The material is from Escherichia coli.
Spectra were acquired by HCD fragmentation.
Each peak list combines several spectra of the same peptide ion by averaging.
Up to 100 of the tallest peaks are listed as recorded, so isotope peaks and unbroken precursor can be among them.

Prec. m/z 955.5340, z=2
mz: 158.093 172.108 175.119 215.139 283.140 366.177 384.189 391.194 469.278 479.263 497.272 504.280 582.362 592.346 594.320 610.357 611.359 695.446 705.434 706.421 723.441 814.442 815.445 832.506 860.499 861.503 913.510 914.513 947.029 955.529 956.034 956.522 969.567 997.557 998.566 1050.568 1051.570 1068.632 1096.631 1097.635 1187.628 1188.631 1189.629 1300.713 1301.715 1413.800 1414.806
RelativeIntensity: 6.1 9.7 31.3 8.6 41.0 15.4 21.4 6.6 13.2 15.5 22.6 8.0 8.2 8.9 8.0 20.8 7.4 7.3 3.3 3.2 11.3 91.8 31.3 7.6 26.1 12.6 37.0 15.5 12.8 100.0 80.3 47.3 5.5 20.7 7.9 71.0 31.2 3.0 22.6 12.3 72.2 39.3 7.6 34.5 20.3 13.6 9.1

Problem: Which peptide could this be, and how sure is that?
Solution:
#1 PGQTLLLHHVPNVLSER | secure, 99%

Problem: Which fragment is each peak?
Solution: 175.119 -> y1; 391.194 -> y3; 504.280 -> y4; 814.442 -> y7; 913.510 -> y8; 1050.568 -> y9; 1187.628 -> y10; 594.320 -> y10(2+); 1300.713 -> y11; 1413.800 -> y12; 283.140 -> b3; 384.189 -> b4; 497.272 -> b5; 610.357 -> b6; 723.441 -> b7; 860.499 -> b8; 997.557 -> b9; 1096.631 -> b10; 158.093 -> y1-17; 366.177 -> b4-18; 479.263 -> b5-18; 592.346 -> b6-18; 705.434 -> b7-18; 706.421 -> b7-17; 469.278 -> a5; 582.362 -> a6; 695.446 -> a7; 832.506 -> a8; 969.567 -> a9; 1068.632 -> a10; 947.029 -> precursor-17(2+); 955.529 -> precursor(2+); 215.139 -> int. TL; 611.359 -> b6 M+1; 815.445 -> y7 M+1; 861.503 -> b8 M+1; 914.513 -> y8 M+1; 956.034 -> precursor(2+) M+1; 956.522 -> precursor(2+) M+2; 998.566 -> b9 M+1; 1051.570 -> y9 M+1; 1097.635 -> b10 M+1; 1188.631 -> y10 M+1; 1189.629 -> y10 M+2; 1301.715 -> y11 M+1; 1414.806 -> y12 M+1

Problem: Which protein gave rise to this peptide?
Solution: Cytosol aminopeptidase (pepA, P68767), residues 56 to 72.